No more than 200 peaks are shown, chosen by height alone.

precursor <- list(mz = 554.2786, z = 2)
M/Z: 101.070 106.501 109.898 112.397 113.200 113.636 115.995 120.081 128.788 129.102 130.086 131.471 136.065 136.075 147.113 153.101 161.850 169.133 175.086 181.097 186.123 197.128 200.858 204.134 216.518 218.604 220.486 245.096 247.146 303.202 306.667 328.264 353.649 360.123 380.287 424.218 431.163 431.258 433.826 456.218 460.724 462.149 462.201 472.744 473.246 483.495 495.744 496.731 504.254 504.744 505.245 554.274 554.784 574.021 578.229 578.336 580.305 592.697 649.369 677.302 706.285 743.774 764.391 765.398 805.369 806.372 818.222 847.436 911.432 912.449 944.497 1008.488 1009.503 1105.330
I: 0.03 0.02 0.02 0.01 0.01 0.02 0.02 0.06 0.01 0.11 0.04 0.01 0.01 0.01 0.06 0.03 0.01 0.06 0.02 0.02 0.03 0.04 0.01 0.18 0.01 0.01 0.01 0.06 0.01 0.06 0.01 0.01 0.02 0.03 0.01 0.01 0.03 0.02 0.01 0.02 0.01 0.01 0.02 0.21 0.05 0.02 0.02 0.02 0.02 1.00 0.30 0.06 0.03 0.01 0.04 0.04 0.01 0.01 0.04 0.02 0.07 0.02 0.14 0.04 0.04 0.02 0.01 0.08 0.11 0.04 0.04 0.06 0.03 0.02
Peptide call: VPM(ox)DAFQVGK
Match confidence: almost certain, 99%
Modifications: oxidation on M3 | Precursor error: -0.3 ppm | Cleavages seen: 9 of 9 | Taxon: Homo sapiens | Observed mass: 1106.543 Da | Residues the ladder does not order: none
Peaks accounted for: 101.070 Q immonium | 120.081 F immonium | 129.102 y1-H2O | 130.086 y1-NH3 | 147.113 y1 | 169.133 a2 | 186.123 y2-H2O | 197.128 b2 | 204.134 y2 | 245.096 internal-PM(ox) | 303.202 y3 | 360.123 internal-PM(ox)D | 424.218 y8-CH4SO++ | 431.163 internal-PM(ox)DA | 431.258 y4 | 456.218 y8++ | 462.201 internal-DAFQ | 472.744 y9-CH4SO++ | 473.246 y9-CH4SO++ iso1 | 495.744 y9-H2O++ | 504.744 y9++ | 505.245 y9++ iso1 | 578.229 internal-PM(ox)DAF | 578.336 y5 | 649.369 y6 | 677.302 b6 | 706.285 internal-PM(ox)DAFQ | 764.391 y7 | 765.398 y7 iso1 | 805.369 b7 | 806.372 b7 iso1 | 847.436 y8-CH4SO | 911.432 y8 | 1008.488 y9

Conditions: The specimen is from Homo sapiens. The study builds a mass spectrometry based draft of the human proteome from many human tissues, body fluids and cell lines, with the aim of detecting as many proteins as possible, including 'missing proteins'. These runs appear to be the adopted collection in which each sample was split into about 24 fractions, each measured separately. Protease for the digest: trypsin. The peptide ions were fragmented by HCD.